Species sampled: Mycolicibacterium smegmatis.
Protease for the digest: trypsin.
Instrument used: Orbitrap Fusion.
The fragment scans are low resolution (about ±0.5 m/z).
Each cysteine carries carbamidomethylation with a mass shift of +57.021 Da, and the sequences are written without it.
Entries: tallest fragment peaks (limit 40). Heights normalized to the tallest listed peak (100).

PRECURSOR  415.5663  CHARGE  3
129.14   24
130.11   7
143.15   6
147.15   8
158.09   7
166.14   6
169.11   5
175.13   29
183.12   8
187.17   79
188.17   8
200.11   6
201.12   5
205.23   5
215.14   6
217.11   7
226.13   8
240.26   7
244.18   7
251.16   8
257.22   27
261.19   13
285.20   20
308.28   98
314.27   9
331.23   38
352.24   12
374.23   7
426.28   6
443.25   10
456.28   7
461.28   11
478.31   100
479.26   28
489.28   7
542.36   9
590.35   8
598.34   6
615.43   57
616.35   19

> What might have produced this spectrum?
1) AQKDVLTDLNK (high)

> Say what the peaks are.
129.14 -> y1-H2O, 261.19 -> y2, 352.24 -> y6++, 443.25 -> b4, 542.36 -> b5, 183.12 -> b2-NH3, 590.35 -> y5, 147.15 -> y1, 244.18 -> y2-NH3, 374.23 -> y3, 489.28 -> y4, 200.11 -> b2, 426.28 -> b4-NH3

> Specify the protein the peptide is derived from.
Elongation factor G (fusA, A4ZHU4), residues 2 to 12.

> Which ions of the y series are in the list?
y1, y2, y3, y4, y5 and y6.

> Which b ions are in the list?
b2, b4 and b5.